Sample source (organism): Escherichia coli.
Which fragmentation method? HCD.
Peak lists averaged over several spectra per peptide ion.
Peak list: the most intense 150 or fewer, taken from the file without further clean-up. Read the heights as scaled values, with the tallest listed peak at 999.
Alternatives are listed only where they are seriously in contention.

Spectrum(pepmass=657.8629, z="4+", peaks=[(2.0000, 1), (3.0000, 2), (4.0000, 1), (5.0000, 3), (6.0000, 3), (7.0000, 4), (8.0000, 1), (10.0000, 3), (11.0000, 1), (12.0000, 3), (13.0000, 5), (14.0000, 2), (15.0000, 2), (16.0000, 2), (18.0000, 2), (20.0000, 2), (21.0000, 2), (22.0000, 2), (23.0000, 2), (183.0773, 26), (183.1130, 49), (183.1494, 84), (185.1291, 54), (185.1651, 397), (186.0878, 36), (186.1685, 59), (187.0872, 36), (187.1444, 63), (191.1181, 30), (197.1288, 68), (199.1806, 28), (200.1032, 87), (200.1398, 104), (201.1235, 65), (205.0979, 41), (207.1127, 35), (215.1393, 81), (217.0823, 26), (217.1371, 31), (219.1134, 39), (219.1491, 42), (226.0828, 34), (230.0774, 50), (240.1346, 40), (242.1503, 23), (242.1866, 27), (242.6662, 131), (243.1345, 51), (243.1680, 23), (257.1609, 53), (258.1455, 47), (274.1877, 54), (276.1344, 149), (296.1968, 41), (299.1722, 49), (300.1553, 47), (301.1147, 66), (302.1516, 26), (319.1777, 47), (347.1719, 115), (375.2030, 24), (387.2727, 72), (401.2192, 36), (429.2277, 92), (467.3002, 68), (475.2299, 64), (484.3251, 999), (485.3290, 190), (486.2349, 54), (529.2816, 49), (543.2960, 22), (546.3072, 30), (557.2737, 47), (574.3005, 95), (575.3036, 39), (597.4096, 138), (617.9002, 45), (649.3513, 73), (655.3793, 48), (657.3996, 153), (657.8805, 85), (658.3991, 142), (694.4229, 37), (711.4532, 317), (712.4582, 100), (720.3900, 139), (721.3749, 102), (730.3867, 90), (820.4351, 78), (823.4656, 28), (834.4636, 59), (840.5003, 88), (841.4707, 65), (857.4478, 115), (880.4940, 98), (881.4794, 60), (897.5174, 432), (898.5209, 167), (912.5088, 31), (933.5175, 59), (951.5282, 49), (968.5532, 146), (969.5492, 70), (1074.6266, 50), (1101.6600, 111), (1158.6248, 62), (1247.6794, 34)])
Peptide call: AGFAQVFVLKEGVAGWAGENLPLVR, probability 0.99
Calculated monoisotopic mass: 2627.4224 Da; Bond coverage: 16 of 24; Source protein: Uncharacterized protein YibN (yibN, P0AG27); Position in protein: 117-141; Protein's organism: Escherichia coli
Peaks accounted for:
191.12,internal FA-CO
200.10,internal AQ
205.10,internal GF
219.11,internal FA
240.13,internal KE-H2O
242.19,internal LK
242.67,y4(2+)
243.17,y4(2+) isotope
257.16,y2-NH3
258.15,internal KE
274.19,y2
276.13,b3
299.17,internal AQV
301.11,internal GEN
319.18,a4
347.17,b4
375.20,internal QVF
387.27,y3
467.30,y4-NH3
475.23,b5
484.33,y4
485.33,y4 isotope
546.31,a6
557.27,b6-NH3
574.30,b6
575.30,b6 isotope
597.41,y5
694.42,y6-NH3
711.45,y6
712.46,y6 isotope
721.37,b7
820.44,b8
823.47,y7-NH3
840.50,y7
880.49,y8-NH3
897.52,y8
898.52,y8 isotope
933.52,b9
951.53,y9-NH3
968.55,y9
969.55,y9 isotope
1247.68,b12